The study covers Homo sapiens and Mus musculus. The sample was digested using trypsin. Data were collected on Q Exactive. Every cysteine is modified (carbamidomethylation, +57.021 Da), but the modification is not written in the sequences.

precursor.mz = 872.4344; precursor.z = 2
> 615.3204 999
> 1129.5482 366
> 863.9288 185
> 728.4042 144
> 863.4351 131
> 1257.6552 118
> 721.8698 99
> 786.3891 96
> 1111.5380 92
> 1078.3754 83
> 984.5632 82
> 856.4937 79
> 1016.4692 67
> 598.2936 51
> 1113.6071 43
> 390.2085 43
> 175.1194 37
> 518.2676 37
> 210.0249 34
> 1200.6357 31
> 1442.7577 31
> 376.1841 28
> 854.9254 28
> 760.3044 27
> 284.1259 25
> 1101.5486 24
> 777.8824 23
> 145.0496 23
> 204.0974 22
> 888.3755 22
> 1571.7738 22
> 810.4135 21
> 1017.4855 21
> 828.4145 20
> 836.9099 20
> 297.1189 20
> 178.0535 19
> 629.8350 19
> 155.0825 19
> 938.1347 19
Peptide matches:
1. ATEGQGSEQKIPGATNR - 99%
Elemental formula: C70H118N24O28
Calculated mass: 1742.8547 Da
Precursor error: -0.3 ppm
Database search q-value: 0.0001
Source protein: Antithrombin-III (SERPINC1, P41361)
Taxon: Bos taurus
Observed mass: 1742.854 Da
Order not shown by the fragments: G4-Q5, G13-A14, T15-N16
Identified fragments:
> 615.3204 999 (y6)
> 1129.5482 366 (b11)
> 863.9288 185 (p-NH3++)
> 728.4042 144 (y7)
> 863.4351 131 (p-H2O++)
> 1257.6552 118 (y12)
> 721.8698 99 (y14++)
> 786.3891 96 (y15++)
> 1111.5380 92 (b11-H2O)
> 1078.3754 83 (unassigned)
> 984.5632 82 (y9)
> 856.4937 79 (y8)
> 1016.4692 67 (b10)
> 598.2936 51 (y6-NH3)
> 1113.6071 43 (y10)
> 390.2085 43 (y3)
> 175.1194 37 (y1)
> 518.2676 37 (y5)
> 210.0249 34 (unassigned)
> 1200.6357 31 (y11)
> 1442.7577 31 (y14)
> 376.1841 28 (unassigned)
> 854.9254 28 (unassigned)
> 760.3044 27 (b8)
> 284.1259 25 (b3-H2O)
> 1101.5486 24 (a11)
> 777.8824 23 (y15-NH3++)
> 145.0496 23 (unassigned)
> 204.0974 22 (unassigned)
> 888.3755 22 (b9)
> 1571.7738 22 (y15)
> 810.4135 21 (unassigned)
> 1017.4855 21 (unassigned)
> 828.4145 20 (y16-NH3++)
> 836.9099 20 (y16++)
> 297.1189 20 (unassigned)
> 178.0535 19 (unassigned)
> 629.8350 19 (unassigned)
> 155.0825 19 (b2-H2O)
> 938.1347 19 (unassigned)